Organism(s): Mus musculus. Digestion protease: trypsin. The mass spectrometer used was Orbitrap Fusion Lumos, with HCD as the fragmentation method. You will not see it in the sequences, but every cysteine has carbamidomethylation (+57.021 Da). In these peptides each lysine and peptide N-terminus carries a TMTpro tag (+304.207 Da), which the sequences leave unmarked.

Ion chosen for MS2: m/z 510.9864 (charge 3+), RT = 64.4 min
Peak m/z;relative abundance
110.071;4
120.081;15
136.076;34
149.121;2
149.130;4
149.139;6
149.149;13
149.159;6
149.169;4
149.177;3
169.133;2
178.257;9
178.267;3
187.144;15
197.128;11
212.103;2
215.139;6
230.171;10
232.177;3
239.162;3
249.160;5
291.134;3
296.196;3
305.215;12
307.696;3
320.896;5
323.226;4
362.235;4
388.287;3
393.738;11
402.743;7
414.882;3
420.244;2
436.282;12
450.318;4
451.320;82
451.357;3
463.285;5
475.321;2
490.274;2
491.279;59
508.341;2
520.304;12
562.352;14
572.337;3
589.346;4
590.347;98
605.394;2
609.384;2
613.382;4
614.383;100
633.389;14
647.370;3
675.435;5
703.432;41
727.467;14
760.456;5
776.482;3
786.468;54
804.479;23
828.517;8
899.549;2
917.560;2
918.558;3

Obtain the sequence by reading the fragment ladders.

Given a precursor m/z of 510.9864 and a charge of 3+, the neutral mass equals 1529.937 Da.

The y-ion series, read from the C-terminus, with a start of 19.018 (water plus a proton):
y1 451.320: +432.302 = K(+304.21)
y2 614.383: +163.063 = Y
y3 727.467: +113.084 = L/I
y4 828.517: +101.050 = T
Taking the last y ion from MH+ leaves 702.43 = a gap that this step does not resolve

The b ions, taken from the N-terminus, build up from a proton (1.007):
b1 362.235: +361.228 = G with the terminal +304.21
b2 491.279: +129.044 = E
b3 590.347: +99.068 = V
b4 703.432: +113.085 = L/I
b5 804.479: +101.047 = T
b6 917.560: +113.081 = L/I
Between the last b ion and the whole peptide (MH+ - H2O): 595.37 = a mass that would fit K(+304.21) + Y

Sequence matched: GEVLTLYK (theoretical mass 1529.931 Da). The masses do not tell L from I, so that choice is not read from the ladders.

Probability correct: 99%
Annotation:
136.076,Imm-Y
187.144,LT-CO internal
197.128,LT-H2O internal
215.139,LT internal
305.215,tag ion
307.696,y2^2
362.235,b1
451.320,y1
463.285,a2
491.279,b2
562.352,a3
572.337,b3-H2O
590.347,b3
614.383,y2
675.435,a4
703.432,b4
727.467,y3
776.482,a5
786.468,b5-H2O
804.479,b5
828.517,y4
899.549,b6-H2O
917.560,b6
918.558,b6 M+1